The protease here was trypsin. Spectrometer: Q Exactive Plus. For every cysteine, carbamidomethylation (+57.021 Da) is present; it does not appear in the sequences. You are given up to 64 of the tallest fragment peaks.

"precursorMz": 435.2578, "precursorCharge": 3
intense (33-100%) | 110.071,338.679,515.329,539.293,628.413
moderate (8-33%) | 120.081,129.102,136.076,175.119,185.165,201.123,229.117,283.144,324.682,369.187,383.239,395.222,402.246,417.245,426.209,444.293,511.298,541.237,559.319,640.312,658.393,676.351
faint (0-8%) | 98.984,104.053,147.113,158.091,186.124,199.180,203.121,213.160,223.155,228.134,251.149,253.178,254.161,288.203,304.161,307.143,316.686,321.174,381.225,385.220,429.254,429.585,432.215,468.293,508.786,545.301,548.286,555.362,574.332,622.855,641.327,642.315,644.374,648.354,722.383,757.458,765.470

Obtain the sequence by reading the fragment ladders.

The neutral mass calculated from the precursor m/z 435.2578 and charge 3+ is 1302.752 Da.

In the y series, reading runs from the C-terminus and begins at water plus a proton (19.018):
y1 175.119: +156.101 = R
y2 288.203: +113.084 = L/I
y3 402.246: +114.043 = N
y4 515.329: +113.083 = L/I
y5 628.413: +113.084 = L/I
y6 765.470: +137.057 = H
Taking the last y ion from MH+ leaves 538.29 = an unresolved gap

b series, N-terminal residue first, counted from a proton (1.007):
b2 254.161: +253.154 = a gap, perhaps P + R
b3 369.187: +115.026 = D
b4 426.209: +57.022 = G
b5 539.293: +113.084 = L/I
b6 676.351: +137.058 = H

What the steps support is <gap 253.154>DGLHLLNLR; they leave the rest open. Each L may be isoleucine.

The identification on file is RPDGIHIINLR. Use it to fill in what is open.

RP accounts for the 253.154 gap (calc. 253.154).
Peptide mass: 1302.752 Da (calculated).

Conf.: near certain, 99%
Interpreted peaks: imm. H 110.071, y1-NH3 158.091, y1 175.119, int. IH-CO 223.155, int. IN 228.134, int. IH 251.149, b2 254.161, y2 288.203, b6++ 338.679, b3 369.187, y6++ 383.239, y3-NH3 385.220, b7++ 395.222, y3 402.246, b4 426.209, p-H2O+++ 429.254, p-NH3+++ 429.585, y8++ 468.293, b9++ 508.786, a5 511.298, y4 515.329, b5 539.293, y10++ 574.332, y5 628.413, a6 648.354, b6 676.351, y6 765.470